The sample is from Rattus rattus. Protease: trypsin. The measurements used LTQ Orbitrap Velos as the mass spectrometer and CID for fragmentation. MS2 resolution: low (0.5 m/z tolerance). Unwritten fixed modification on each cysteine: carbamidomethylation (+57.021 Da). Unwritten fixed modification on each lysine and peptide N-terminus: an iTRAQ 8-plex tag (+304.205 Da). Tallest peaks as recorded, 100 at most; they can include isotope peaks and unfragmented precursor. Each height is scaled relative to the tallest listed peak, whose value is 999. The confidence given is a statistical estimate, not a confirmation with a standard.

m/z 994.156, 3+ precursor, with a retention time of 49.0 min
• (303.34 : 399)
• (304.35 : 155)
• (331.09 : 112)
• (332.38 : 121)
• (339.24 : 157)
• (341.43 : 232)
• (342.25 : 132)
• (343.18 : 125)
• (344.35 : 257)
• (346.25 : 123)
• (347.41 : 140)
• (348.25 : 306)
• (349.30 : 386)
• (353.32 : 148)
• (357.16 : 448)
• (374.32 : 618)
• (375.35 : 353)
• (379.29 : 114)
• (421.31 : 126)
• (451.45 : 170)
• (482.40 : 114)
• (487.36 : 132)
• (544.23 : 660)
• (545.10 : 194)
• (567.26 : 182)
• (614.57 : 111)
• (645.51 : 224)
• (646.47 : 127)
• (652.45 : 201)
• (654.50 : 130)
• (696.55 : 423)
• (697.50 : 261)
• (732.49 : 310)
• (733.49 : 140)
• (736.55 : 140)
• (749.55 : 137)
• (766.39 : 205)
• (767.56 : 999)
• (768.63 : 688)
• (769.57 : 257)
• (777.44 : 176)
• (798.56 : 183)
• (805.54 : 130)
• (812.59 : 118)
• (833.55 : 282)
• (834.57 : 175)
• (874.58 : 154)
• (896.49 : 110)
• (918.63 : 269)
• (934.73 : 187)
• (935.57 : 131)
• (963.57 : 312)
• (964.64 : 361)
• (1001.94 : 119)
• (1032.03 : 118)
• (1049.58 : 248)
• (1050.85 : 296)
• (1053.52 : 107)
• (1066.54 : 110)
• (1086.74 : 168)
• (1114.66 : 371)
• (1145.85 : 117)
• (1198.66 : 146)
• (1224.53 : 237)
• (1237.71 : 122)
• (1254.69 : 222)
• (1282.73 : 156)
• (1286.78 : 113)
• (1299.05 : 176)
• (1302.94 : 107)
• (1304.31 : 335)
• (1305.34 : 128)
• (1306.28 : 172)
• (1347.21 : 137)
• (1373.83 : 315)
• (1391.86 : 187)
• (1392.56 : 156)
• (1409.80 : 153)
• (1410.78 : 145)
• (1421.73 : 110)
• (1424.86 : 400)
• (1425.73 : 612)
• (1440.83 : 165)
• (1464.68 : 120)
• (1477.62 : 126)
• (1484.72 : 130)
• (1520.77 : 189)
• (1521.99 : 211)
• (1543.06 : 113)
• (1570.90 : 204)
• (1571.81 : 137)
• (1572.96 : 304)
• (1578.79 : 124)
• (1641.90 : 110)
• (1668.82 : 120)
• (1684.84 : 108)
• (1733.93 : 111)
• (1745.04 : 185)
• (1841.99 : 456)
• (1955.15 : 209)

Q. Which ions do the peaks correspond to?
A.
| m/z | ion |
|---|---|
| 303.34 | y2 |
| 374.32 | y3 |
| 487.36 | y4 |
| 544.23 | y5 |
| 545.10 | y5 M+1 |
| 567.26 | b2 |
| 645.51 | y6 |
| 654.50 | b3 |
| 696.55 | y14-H2O(2+) |
| 732.49 | y7 |
| 733.49 | y7 M+1 |
| 749.55 | b4-H2O |
| 767.56 | b4 |
| 833.55 | y8 |
| 834.57 | y8 M+1 |
| 934.73 | y9 |
| 935.57 | y9 M+1 |
| 963.57 | b6 |
| 1049.58 | y10 |
| 1237.71 | y12 |
| 1304.31 | b22(2+) |
| 1409.80 | y14 |
| 1410.78 | y14 M+1 |
| 1424.86 | b10 |

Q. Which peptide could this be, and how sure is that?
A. FDSIPVCTSLFGDTSDTTSTGLAQR (99%)